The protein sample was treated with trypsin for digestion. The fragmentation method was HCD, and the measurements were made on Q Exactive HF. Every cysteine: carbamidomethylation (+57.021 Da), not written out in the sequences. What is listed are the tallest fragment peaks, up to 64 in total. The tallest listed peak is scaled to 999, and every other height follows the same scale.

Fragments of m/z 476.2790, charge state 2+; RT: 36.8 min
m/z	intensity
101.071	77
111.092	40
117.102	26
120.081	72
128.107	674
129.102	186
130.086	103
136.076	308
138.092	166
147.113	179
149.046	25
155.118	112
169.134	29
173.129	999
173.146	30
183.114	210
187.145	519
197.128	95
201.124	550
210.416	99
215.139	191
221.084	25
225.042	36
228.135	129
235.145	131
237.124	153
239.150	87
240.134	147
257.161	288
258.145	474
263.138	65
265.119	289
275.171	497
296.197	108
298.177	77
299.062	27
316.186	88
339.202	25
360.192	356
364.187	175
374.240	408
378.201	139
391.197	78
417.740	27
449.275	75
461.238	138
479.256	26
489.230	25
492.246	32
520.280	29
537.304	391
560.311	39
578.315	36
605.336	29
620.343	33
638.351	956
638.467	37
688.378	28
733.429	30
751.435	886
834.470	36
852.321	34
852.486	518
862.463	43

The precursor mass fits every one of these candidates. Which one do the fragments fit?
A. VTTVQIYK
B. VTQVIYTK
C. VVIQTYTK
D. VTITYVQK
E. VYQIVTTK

Candidate D. Matches (b and y ions) = 4 for A, 4 for B, 2 for C, 9 for D and 4 for E.

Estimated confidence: almost certain
Annotated peaks: 101.071 Imm-Q, 129.102 y1-H2O, 130.086 y1-NH3, 136.076 Imm-Y, 147.113 y1, 173.129 a2, 183.114 b2-H2O, 187.145 TI-CO internal, 197.128 TI-H2O internal, 201.124 b2, 215.139 TI internal, 228.135 VQ internal, 235.145 YV-CO internal, 237.124 TY-CO internal, 257.161 y2-H2O, 258.145 y2-NH3, 263.138 YV internal, 265.119 TY internal, 275.171 y2, 296.197 b3-H2O, 298.177 TIT-H2O internal, 316.186 TIT internal, 360.192 ITY-H2O internal, 364.187 TYV internal, 374.240 y3, 378.201 ITY internal, 391.197 YVQ internal, 417.740 y7-H2O(2+), 492.246 TYVQ internal, 520.280 y4-NH3, 537.304 y4, 560.311 b5-H2O, 578.315 b5, 620.343 y5-H2O, 638.351 y5, 733.429 y6-H2O, 751.435 y6, 834.470 y7-H2O, 852.486 y7